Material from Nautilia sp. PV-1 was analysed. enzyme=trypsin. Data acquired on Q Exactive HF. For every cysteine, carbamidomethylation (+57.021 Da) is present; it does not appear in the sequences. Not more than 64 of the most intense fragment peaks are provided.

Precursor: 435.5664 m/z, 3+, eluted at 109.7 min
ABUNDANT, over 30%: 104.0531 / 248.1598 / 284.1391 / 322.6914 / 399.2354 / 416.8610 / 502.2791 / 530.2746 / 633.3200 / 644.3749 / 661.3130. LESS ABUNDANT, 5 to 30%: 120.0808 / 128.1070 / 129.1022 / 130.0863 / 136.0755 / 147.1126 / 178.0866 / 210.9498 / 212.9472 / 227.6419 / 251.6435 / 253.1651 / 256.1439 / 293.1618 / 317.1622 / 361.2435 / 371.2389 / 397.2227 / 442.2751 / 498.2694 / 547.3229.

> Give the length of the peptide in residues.
It has 10 residues.

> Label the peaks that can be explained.
imm(M) = 104.0531, y1-H2O = 129.1022, y1-NH3 = 130.0863, y1 = 147.1126, y2 = 248.1598, b2-NH3 = 253.1651, int PW-CO = 256.1439, int PW = 284.1391, y5(2+) = 322.6914, y3 = 361.2435, a3 = 371.2389, int PWI = 397.2227, b3 = 399.2354, int PWIT = 498.2694, a4 = 502.2791, b4 = 530.2746, y4 = 547.3229, a5 = 633.3200, y5 = 644.3749, b5 = 661.3130

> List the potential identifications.
LREMMPWITK
Estimated confidence: 99%

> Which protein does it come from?
Ketol-acid reductoisomerase (NADP(+)) (ilvC, B9LA88, Nautilia profundicola), residues 321 to 330.